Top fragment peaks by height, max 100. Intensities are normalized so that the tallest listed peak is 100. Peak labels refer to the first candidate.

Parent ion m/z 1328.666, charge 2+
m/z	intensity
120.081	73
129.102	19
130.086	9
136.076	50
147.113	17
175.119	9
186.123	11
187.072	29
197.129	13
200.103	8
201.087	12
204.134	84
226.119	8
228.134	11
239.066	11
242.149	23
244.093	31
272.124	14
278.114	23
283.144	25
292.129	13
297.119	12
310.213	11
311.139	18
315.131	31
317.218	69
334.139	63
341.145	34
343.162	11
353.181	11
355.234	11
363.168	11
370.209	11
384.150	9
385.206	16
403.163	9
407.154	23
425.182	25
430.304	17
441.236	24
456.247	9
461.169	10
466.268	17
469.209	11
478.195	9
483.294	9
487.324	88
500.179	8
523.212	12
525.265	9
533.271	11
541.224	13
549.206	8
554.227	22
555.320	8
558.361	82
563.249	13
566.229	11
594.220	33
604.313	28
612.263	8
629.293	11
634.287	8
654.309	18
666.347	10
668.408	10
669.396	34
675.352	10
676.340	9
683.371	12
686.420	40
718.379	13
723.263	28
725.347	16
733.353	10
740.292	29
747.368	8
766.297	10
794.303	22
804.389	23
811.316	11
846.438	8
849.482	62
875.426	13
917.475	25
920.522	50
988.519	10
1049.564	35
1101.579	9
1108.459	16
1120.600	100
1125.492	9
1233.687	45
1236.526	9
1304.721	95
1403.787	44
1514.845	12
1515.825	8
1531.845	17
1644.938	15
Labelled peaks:
120.081	F immonium
129.102	y1-H2O
130.086	y1-NH3
136.076	Y immonium
147.113	y1
186.123	y2-H2O
187.072	b2
200.103	internal QA
201.087	internal EA
204.134	y2
228.134	internal NL
242.149	internal LQ
244.093	internal NE
272.124	internal AEA
278.114	internal YN
283.144	internal FY-CO
292.129	internal YQ
297.119	internal NEA-H2O
311.139	internal FY
315.131	internal NEA
317.218	y3
334.139	b3
355.234	internal VAIA
363.168	internal AYQ
370.209	internal QAGL
385.206	internal AIAE
407.154	internal YNE
425.182	internal FYN
430.304	y4
478.195	internal YNEA
487.324	y5
554.227	internal EFYN
558.361	y6
594.220	b5-NH3
669.396	y7-NH3
686.420	y7
723.263	b6-NH3
740.292	b6
794.303	b7-NH3
849.482	y8
920.522	y9
1049.564	y10
1108.459	b10-NH3
1120.600	y11
1125.492	b10
1233.687	y12
1236.526	b11-NH3
1304.721	y13
1403.787	y14
1531.845	y15
1644.938	y16
Top hit: GEFYNEASNLQVAIAEAYQAGLIGK - high
PTMs: none
Explained intensity: 73%
Backbone bonds with an ion: 19 of 24
Order not fixed by the main ion series: G1-E2, Y4-E6, A7-N9

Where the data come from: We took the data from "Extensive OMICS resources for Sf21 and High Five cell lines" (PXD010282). Species listed for the study: Spodoptera frugiperda and Trichoplusia ni. Cleavage enzyme: trypsin. Fragment m/z values are singly charged equivalents where a charge could be assigned, and as recorded otherwise.